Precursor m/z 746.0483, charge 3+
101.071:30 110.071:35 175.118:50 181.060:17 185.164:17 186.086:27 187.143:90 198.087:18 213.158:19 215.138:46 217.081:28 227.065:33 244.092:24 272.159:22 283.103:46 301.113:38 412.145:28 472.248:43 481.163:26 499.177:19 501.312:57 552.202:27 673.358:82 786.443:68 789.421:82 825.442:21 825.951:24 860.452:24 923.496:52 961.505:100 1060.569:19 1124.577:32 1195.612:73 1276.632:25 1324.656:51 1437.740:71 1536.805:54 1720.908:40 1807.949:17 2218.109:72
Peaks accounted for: a1 (101.07), immonium H (110.07), y1 (175.12), LV-28 internal (185.16), GQ internal (186.09), LV internal (213.16), b2-17 (227.07), b2 (244.09), SAL internal (272.16), b3-18 (283.10), b3 (301.11), b4-17 (412.15), b5-17 (499.18), y4 (501.31), y6 (673.36), y7 (786.44), y15^2 (825.44), y15^2 M+1 (825.95), y8 (923.50), y10 (1124.58), y11 (1195.61), y12 (1324.66), y13 (1437.74), y14 (1536.81), y17 (1807.95)
Matches:
- QDGQSALVLEASNHLGDNLVR: 0.99
Formula: C93H154N30O34
Calculated mass: 2235.1244 Da
Mass error: -0.6 ppm
Matched intensity: 60%
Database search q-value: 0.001
Precursor neutral mass: 2235.123 Da

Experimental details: Proteins were proteolysed with trypsin. Source instrument: Q Exactive. Fragment m/z values are singly charged equivalents where a charge could be assigned, and as recorded otherwise.